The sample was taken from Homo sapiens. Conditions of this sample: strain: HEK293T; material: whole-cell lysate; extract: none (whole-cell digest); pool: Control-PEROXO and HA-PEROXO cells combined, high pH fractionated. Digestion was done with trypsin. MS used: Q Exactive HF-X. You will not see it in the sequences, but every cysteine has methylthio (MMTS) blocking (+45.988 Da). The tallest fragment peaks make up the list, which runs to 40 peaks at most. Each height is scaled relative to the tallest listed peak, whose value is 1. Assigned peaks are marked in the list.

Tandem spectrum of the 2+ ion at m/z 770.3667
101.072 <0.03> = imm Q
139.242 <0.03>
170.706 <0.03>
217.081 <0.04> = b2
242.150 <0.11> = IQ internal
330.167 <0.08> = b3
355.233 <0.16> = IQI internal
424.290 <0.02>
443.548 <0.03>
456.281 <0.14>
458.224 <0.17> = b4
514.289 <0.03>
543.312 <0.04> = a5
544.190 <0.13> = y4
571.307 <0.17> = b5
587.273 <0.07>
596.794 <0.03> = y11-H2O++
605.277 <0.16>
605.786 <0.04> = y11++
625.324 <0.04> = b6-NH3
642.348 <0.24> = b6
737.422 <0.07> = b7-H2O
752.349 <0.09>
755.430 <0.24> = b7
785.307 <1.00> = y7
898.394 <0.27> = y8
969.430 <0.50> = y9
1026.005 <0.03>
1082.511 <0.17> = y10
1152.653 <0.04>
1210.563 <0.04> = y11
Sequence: TDIQIALPSGCYGR
Chance of being right: 99%
Elemental formula: C65H106N18O21S2 | Calculated mass: 1538.7221 Da | Explained intensity: 84% | Bonds covered: 7 of 13 | Source protein: Deoxyuridine 5'-triphosphate nucleotidohydrolase, mitochondrial (DUT, P33316) | Residues: 156-169 | Observed mass: 1538.719 Da